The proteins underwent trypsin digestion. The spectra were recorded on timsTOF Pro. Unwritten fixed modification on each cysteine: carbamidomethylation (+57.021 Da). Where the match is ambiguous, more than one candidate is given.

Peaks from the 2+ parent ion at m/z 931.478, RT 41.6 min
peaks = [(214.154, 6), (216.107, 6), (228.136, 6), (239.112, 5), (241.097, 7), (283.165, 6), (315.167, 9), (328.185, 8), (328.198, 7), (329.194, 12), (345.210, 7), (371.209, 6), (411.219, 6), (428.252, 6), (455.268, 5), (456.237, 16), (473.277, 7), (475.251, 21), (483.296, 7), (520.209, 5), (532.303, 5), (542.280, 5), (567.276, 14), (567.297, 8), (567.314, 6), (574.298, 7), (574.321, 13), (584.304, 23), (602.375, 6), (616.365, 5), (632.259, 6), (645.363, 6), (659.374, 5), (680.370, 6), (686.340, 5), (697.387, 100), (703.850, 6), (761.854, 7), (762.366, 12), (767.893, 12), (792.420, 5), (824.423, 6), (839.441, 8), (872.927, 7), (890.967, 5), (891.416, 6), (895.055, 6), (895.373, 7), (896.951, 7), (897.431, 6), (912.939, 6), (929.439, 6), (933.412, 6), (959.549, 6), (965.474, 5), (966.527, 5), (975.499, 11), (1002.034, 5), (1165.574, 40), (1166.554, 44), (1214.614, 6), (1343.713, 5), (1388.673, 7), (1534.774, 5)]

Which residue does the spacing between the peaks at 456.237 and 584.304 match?
The gap comes to 128.067. The residue that fits is glutamine (Q), residue mass 128.059.

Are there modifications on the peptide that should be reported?
Yes. The peptide carries the following: oxidation on M8.

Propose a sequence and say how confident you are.
DVLQQLPM(ox)EFAVEAQK - 99%

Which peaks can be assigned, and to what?
328.185 [b_3], 328.198 [y_3-H2O], 428.252 [a_4], 456.237 [b_4], 475.251 [y_4], 567.276 [b_5-NH3], 574.321 [y_5], 584.304 [b_5], 645.363 [y_6], 680.370 [b_6-NH3], 697.387 [b_6], 703.850 [y_12²⁺], 767.893 [y_13²⁺], 792.420 [y_7], 824.423 [y_14²⁺], 1165.574 [y_10], 1388.673 [y_12-H2O], 1534.774 [y_13]

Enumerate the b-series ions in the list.
b3, b4, b5 and b6.

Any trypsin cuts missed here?
No, none.